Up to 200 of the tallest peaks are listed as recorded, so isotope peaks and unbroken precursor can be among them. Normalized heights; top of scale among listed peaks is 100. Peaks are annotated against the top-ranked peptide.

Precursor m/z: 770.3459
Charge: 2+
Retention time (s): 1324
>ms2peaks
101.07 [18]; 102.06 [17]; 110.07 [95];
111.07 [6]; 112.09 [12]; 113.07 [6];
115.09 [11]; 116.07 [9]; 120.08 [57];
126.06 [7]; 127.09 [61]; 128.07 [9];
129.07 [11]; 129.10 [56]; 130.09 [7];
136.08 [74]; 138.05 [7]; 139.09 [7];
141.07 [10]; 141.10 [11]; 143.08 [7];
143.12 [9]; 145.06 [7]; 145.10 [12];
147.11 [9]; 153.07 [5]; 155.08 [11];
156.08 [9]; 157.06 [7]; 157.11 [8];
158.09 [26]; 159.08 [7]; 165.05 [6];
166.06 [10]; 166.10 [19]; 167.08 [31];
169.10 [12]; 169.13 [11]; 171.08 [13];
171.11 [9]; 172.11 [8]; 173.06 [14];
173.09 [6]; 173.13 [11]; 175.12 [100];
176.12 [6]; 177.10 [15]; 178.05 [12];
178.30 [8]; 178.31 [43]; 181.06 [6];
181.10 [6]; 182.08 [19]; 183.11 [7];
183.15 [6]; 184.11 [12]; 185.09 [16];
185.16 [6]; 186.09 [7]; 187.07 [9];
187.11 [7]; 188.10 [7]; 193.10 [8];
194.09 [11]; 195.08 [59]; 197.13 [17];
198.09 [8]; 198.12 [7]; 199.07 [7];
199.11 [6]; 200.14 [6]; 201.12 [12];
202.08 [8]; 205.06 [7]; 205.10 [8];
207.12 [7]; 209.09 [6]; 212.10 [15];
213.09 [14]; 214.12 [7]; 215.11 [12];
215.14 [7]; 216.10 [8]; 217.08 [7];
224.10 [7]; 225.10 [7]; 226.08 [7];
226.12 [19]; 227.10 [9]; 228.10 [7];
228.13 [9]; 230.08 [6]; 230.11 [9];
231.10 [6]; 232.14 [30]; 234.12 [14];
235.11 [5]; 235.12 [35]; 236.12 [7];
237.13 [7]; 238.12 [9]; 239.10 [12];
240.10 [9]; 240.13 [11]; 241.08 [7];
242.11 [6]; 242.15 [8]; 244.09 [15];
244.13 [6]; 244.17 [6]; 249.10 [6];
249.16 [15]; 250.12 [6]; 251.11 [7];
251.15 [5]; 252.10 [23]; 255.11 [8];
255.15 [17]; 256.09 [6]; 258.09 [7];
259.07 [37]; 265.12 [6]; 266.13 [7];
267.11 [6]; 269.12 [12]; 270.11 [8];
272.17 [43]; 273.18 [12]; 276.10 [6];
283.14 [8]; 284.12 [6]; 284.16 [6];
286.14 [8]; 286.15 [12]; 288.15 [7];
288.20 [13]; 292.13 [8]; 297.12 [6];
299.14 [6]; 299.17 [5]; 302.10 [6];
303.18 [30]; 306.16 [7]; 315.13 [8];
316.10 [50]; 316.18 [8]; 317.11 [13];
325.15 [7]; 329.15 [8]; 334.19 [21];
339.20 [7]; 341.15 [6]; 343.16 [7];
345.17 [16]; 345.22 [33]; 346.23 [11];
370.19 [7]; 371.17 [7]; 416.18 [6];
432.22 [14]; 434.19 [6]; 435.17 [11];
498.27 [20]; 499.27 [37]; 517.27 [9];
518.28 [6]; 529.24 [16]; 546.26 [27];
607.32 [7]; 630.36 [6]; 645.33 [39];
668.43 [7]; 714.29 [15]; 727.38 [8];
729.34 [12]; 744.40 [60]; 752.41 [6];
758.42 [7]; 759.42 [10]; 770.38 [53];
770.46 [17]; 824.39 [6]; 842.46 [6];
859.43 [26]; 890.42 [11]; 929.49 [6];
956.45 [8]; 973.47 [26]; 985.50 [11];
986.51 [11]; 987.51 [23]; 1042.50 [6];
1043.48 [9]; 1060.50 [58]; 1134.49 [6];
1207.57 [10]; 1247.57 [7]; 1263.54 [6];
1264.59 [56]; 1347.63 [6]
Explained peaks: a1 at 101.07, imm. E at 102.06, imm. R-NH3 at 112.09, imm. F at 120.08, y1-H2O at 157.11, y1-NH3 at 158.09, y1 at 175.12, y1 M+1 at 176.12, b2-CH4SO at 212.10, y2-NH3 at 215.11, y2 at 232.14, b2-H2O at 258.09, b2-NH3 at 259.07, b3-CH4SO at 269.12, b2 at 276.10, y3-NH3 at 286.15, GFS internal at 292.13, NEA-H2O internal at 297.12, y3 at 303.18, NEA internal at 315.13, b3-NH3 at 316.10, SND internal at 317.11, VNE-H2O internal at 325.15, NDV internal at 329.15, VNE internal at 343.16, SNDV internal at 416.18, y4 at 432.22, y5-NH3 at 529.24, y5 at 546.26, y6 at 645.33, y7-NH3 at 727.38, y7 at 744.40, y8 at 859.43, y9-NH3 at 956.45, y9 at 973.47, y10-H2O at 1042.50, y10-NH3 at 1043.48, y10 at 1060.50, y11 at 1207.57, y12-NH3 at 1247.57, y12 at 1264.59, y13-CH4SO at 1347.63
Proposed sequence: QM[+15.9949]GFSNDVVNEAGR
ID confidence: 99%
Molecular formula: C62H98N20O24S | Precursor mass error: -0.7 ppm | Explained intensity: 31% | Bond coverage: 12 of 13 | From protein: Peroxinectin (O3P69_020046, A0AAW0TJH4) | Position in protein: 196-209 | Observed mass: 1538.677 Da | Order not shown by the fragments: Q1-M2

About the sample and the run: Sampled organism(s): Scylla paramamosain. Protease for the digest: trypsin. How were the spectra acquired? On Orbitrap Fusion Lumos, using HCD.